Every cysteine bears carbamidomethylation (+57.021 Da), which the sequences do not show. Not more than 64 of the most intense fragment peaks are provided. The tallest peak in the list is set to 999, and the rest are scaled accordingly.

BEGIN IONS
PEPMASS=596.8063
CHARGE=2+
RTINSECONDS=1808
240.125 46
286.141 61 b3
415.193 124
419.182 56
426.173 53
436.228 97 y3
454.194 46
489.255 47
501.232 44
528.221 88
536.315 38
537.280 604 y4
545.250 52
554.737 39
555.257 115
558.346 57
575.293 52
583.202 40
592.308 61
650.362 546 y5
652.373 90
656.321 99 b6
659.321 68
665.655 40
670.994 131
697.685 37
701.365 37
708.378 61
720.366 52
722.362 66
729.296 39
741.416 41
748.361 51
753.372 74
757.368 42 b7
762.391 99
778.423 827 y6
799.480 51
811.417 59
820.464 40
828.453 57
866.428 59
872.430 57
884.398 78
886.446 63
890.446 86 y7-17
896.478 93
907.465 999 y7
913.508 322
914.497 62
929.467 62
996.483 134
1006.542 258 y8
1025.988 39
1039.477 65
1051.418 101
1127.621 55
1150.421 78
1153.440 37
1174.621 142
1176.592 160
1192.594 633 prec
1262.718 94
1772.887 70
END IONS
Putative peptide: N[Deamidated]AVEQITNFR 95%
Chemical formula: C51H81N15O18
Explained intensity: 53%
Bond coverage: 6 of 9
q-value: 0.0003
Residues whose order the peaks leave open: N1-A2, N8-R10

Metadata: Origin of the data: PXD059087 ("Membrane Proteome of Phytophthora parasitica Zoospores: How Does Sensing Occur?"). The sample was prepared from Phytophthora nicotianae. Conditions of this sample: material: zoospore flagella membrane fraction; time: zoospore stage; medium: V8 liquid medium, then 2% water agar for 7 days, zoospores released in water; extract: membrane-enriched (Mem-PER), SDS-PAGE gel band in-gel tryptic digest. The peptides come from proteins digested with trypsin. Recorded on timsTOF Pro.